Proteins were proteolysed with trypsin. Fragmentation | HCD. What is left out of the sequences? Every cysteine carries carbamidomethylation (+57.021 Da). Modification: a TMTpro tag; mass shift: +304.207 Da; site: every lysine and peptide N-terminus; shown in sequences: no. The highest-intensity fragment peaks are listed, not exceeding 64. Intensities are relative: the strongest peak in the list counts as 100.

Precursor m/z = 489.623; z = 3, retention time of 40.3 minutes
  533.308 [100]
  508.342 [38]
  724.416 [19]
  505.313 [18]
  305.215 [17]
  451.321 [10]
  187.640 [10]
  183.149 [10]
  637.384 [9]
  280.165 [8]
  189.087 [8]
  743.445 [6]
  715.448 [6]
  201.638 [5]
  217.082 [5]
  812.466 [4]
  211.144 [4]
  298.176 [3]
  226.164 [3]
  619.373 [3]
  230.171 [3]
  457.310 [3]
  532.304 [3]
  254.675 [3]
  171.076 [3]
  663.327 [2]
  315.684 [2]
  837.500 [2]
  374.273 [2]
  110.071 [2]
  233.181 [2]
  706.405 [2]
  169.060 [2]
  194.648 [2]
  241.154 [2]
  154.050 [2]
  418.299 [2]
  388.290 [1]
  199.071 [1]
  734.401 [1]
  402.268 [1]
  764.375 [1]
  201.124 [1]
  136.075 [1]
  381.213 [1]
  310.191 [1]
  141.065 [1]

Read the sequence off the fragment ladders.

The precursor m/z of 489.623 at charge 3+ translates to a neutral mass of 1465.847 Da.

y series from the C-terminal end, starting value H2O + H+ (19.018):
y1 451.321: +432.303 = K(+304.21)
y2 508.342: +57.021 = G
y3 637.384: +129.042 = E
y4 724.416: +87.032 = S
y5 837.500: +113.084 = L/I
What is left from the last y ion to MH+: 629.35 = a gap that this step does not resolve

b ladder, read from the N-terminal end, beginning with a proton (1.007):
b1 402.268: +401.261 = P with the terminal +304.21
b2 533.308: +131.040 = M
b4 743.445: +210.137 = tentatively L/I + P, order unknown

b 533.308 plus y 837.500 differs from the neutral mass plus two protons by 97.05 = P

Assigned peptide PMPLSEGK, theoretical mass 1465.846 Da. The mass differences alone cannot distinguish L from I.

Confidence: confident
Peaks accounted for:
- 183.15: internal PL-CO
- 189.09: internal SE-CO
- 199.07: internal SE-H2O
- 201.12: internal LS
- 211.14: internal PL
- 217.08: internal SE
- 226.16: y1++
- 254.68: y2++
- 280.17: internal PLS-H2O
- 298.18: internal PLS
- 305.22: cleaved tag
- 310.19: y3-H2O++
- 374.27: a1
- 402.27: b1
- 451.32: y1
- 505.31: a2
- 508.34: y2
- 533.31: b2
- 619.37: y3-H2O
- 637.38: y3
- 706.41: y4-H2O
- 715.45: a4
- 724.42: y4
- 743.45: b4
- 812.47: b5-H2O
- 837.50: y5